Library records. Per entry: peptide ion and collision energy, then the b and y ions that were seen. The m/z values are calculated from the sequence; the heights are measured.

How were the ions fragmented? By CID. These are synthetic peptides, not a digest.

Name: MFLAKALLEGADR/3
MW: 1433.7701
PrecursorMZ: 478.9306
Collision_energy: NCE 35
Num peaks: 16
279.116 13 b_2
330.669 2 y_6 2+
361.183 1 y_3
392.200 4 b_3
418.204 11 y_4
444.772 3 b_8 2+
463.237 5 b_4
486.777 4 y_9 2+
509.294 2 b_9 2+
522.296 22 y_10 2+
547.247 7 y_5
578.838 100 y_11 2+
652.372 22 y_12 2+
660.331 2 y_6
775.453 2 b_7
888.538 2 b_8

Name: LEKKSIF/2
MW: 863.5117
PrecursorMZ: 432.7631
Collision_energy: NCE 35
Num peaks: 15
166.086 35 y_1
243.134 35 b_2
279.170 4 y_2
293.682 1 b_5 2+
311.700 12 y_5 2+
350.224 33 b_6 2+
366.202 2 y_3
371.229 3 b_3
376.221 11 y_6 2+
494.297 16 y_4
499.324 5 b_4
586.356 15 b_5
622.392 100 y_5
699.440 40 b_6
751.435 15 y_6

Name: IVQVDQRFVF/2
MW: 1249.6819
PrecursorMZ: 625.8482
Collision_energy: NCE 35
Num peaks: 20
213.160 2 b_2
265.155 3 y_2
341.218 7 b_3
412.223 2 y_3
420.240 3 b_7 2+
440.287 3 b_4
493.775 48 b_8 2+
519.772 16 y_8 2+
543.309 100 b_9 2+
555.314 4 b_5
568.324 3 y_4
569.306 5 y_9 2+
683.372 2 b_6
696.383 4 y_5
811.410 8 y_6
839.473 5 b_7
910.478 9 y_7
986.542 18 b_8
1038.537 6 y_8
1085.610 6 b_9

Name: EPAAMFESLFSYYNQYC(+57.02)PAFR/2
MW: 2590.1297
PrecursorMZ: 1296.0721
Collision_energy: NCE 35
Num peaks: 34
490.277 51 y_4
500.217 1 b_5
647.286 8 b_6
650.308 39 y_5
734.819 1 y_11 2+
776.328 6 b_7
808.354 3 y_12 2+
813.371 41 y_6
863.360 3 b_8
864.896 1 y_13 2+
908.412 2 y_14 2+
941.430 37 y_7
972.933 2 y_15 2+
976.444 16 b_9
1046.467 5 y_16 2+
1055.473 66 y_8
1111.987 2 y_17 2+
1123.513 23 b_10
1147.506 6 y_18 2+
1183.024 2 y_19 2+
1210.545 9 b_11
1218.536 79 y_9
1231.551 6 y_20 2+
1373.608 8 b_12
1381.599 49 y_10
1468.631 100 y_11
1536.672 14 b_13
1615.700 67 y_12
1650.714 7 b_14
1728.784 11 y_13
1778.773 7 b_15
1815.816 24 y_14
1941.836 9 b_16
1944.859 9 y_15

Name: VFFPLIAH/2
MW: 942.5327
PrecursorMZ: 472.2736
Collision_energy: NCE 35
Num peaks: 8
247.144 41 b_2
340.198 1 y_3
349.205 28 y_6 2+
394.213 29 b_3
422.739 3 y_7 2+
550.335 45 y_5
697.403 100 y_6
844.472 3 y_7

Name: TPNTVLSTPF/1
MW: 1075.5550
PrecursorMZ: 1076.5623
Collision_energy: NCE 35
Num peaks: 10
313.151 6 b_3
414.198 2 b_4
451.219 2 y_4
513.267 32 b_5
564.303 11 y_5
626.351 57 b_6
663.371 2 y_6
713.383 13 b_7
814.430 100 b_8
911.483 6 b_9

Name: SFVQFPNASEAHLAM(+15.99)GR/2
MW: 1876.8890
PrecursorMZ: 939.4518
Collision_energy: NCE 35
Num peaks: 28
334.176 4 b_3
379.176 3 y_3
450.213 7 y_4
450.721 1 y_8 2+
462.235 4 b_4
563.297 9 y_5
609.303 10 b_5
635.304 12 y_12 2+
700.356 14 y_6
708.838 22 y_13 2+
771.393 10 y_7
772.867 8 y_14 2+
820.399 2 b_7
822.402 12 y_15 2+
891.436 5 b_8
900.436 7 y_8
987.468 13 y_9
1058.505 6 y_10
1107.510 2 b_10
1172.548 6 y_11
1178.548 4 b_11
1269.600 100 y_12
1315.607 8 b_12
1416.669 15 y_13
1428.691 10 b_13
1499.728 5 b_14
1544.727 3 y_14
1646.763 2 b_15

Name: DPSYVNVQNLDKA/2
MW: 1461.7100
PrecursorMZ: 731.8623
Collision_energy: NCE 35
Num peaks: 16
560.304 8 y_5
562.251 8 b_5
625.822 4 y_11 2+
674.349 12 y_12 2+
676.294 4 b_6
687.338 100 b_12 2+
688.362 75 y_6
775.362 6 b_7
787.431 4 y_7
901.474 15 y_8
903.421 6 b_8
1000.542 15 y_9
1017.464 2 b_9
1130.548 4 b_10
1163.605 4 y_10
1245.575 6 b_11

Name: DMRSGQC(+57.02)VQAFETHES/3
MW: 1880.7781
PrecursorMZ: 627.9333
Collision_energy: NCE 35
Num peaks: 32
372.151 9 y_3
375.159 6 y_6 2+
403.176 6 b_3
410.677 6 y_7 2+
418.163 15 b_7 2+
467.697 48 b_8 2+
473.199 21 y_4
474.707 15 y_8 2+
490.208 3 b_4
524.241 15 y_9 2+
531.726 100 b_9 2+
547.229 76 b_5
567.245 94 b_10 2+
602.242 58 y_5
604.256 18 y_10 2+
640.779 33 b_11 2+
668.285 6 y_11 2+
675.288 18 b_6
696.796 18 y_12 2+
705.300 15 b_12 2+
740.312 9 y_13 2+
749.310 70 y_6
755.824 85 b_13 2+
818.363 21 y_14 2+
820.347 94 y_7
824.354 24 b_14 2+
835.319 18 b_7
888.875 15 b_15 2+
934.387 15 b_8
948.406 42 y_8
1047.474 3 y_9
1062.446 3 b_9

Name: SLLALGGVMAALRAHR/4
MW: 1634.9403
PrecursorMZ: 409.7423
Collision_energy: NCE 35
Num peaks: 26
175.119 1 y_1
201.123 10 b_2
265.496 2 y_7 3+
309.176 19 y_8 3+
312.178 2 y_2
314.207 10 b_3
326.704 2 y_5 2+
342.199 7 y_9 3+
361.206 6 y_10 3+
362.222 8 y_6 2+
380.214 10 y_11 3+
383.215 2 y_3
385.245 3 b_4
397.741 28 y_7 2+
417.908 5 y_12 3+
463.261 35 y_8 2+
479.282 100 y_14 3+
498.329 3 b_5
512.795 4 y_9 2+
541.306 4 y_10 2+
555.350 1 b_6
569.817 10 y_11 2+
612.372 11 b_7
626.359 8 y_12 2+
627.374 5 b_13 2+
711.440 5 b_8